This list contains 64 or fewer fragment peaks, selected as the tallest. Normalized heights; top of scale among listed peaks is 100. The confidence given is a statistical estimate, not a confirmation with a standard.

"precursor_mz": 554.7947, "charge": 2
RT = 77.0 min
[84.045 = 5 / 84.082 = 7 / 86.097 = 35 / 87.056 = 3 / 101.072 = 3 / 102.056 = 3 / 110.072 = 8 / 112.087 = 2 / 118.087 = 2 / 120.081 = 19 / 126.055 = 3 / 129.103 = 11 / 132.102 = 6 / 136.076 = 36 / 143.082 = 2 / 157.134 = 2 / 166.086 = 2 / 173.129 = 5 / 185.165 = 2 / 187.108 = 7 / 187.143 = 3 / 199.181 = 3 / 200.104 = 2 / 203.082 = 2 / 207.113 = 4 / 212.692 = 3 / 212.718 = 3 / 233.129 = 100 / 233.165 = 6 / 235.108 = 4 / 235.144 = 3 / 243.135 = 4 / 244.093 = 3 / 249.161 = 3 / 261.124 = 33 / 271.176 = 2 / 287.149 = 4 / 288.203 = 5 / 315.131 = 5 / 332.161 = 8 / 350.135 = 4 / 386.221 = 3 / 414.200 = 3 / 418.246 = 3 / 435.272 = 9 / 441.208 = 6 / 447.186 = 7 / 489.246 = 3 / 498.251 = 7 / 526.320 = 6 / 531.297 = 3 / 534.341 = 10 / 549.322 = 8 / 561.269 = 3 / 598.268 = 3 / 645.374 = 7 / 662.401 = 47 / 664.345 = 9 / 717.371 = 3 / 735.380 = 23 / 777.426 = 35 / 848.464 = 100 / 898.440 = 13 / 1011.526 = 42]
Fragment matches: y1 +I (132.102); y2 +R (288.203); y3 +F (435.272); y4 +V (534.341); y5 +Q (662.401); y6 +D (777.426); y7 +A (848.464); y8 +Y (1011.526); b2 +PY (261.124); b3 +A (332.161); b4 +D (447.186); b8^2+ (489.246); y2-NH3 (271.176); y3-NH3 (418.246); y5-NH3 (645.374); a2 (233.129); int. YA-CO (207.113); int. YA (235.108); int. DQ (244.093); int. ADQ (315.131); int. YAD (350.135); int. ADQV (414.200); imm. Q-NH3 (84.045); imm. L/I (86.097); imm. Q (101.072); imm. R-NH3 (112.087); imm. F (120.081); imm. Y (136.076)
First choice: PYADQVFRI
Confidence in the match: very high, 99%
Formula: C52H77N13O14; Precursor error: +3.2 ppm; Share of listed intensity explained: 75%; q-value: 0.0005; Protein: Probable helicase with zinc finger domain (HELZ, P42694); Location: 955-963; Measured neutral mass: 1107.575 Da

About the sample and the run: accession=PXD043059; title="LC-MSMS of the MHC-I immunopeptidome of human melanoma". Sample organism: Homo sapiens. The sample: extract: MHC class I immunoprecipitated peptides. Proteolytic digestion was not part of the sample preparation. The instrument was orbitrap.